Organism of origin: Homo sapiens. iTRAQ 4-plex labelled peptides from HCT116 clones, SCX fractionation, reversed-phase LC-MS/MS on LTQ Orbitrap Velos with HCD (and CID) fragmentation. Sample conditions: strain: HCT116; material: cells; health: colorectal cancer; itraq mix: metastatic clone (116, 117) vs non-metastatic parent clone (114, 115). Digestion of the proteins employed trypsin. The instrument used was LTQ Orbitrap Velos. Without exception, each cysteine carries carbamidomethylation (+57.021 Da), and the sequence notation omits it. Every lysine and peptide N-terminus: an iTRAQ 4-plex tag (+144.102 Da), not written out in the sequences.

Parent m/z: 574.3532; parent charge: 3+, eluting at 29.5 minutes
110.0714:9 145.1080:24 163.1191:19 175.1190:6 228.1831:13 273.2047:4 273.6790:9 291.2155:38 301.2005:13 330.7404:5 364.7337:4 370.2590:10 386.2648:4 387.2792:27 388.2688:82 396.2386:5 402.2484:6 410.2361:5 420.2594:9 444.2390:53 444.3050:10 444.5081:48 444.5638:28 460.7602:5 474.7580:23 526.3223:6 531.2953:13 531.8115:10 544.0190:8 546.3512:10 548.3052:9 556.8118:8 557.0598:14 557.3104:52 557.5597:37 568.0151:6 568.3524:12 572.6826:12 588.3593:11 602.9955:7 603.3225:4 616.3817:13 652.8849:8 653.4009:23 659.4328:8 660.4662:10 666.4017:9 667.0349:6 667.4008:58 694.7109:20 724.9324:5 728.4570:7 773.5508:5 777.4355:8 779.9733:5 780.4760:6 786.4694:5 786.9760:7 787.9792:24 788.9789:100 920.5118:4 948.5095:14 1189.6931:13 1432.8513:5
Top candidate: KELCELKPK (99%)
PTMs: only the fixed ones
Elemental formula: C66[13C]12H137N17[15N]4O19S
Theoretical neutral mass: 1720.0404 Da
Error: -1.5 ppm
Share of listed intensity explained: 37%
Cleavages seen: 8 of 8
Residues the ladder does not order: none
Annotation:
| m/z | ion |
|---|---|
| 291.2155 | y1 |
| 388.2688 | y2 |
| 660.4662 | y3 |
| 330.7404 | y3²⁺ |
| 773.5508 | y4 |
| 387.2792 | y4²⁺ |
| 531.8115 | y6²⁺ |
| 588.3593 | y7²⁺ |
| 652.8849 | y8²⁺ |
| 546.3512 | b2 |
| 273.6790 | b2²⁺ |
| 659.4328 | b3 |
| 410.2361 | b4²⁺ |
| 948.5095 | b5 |
| 474.7580 | b5²⁺ |
| 531.2953 | b6²⁺ |
| 667.4008 | b7²⁺ |
| 273.2047 | y1-H2O |
| 370.2590 | y2-H2O |
| 920.5118 | a5 |
| 568.3524 | precursor-H2O³⁺ |
| 145.1080 | intact tag |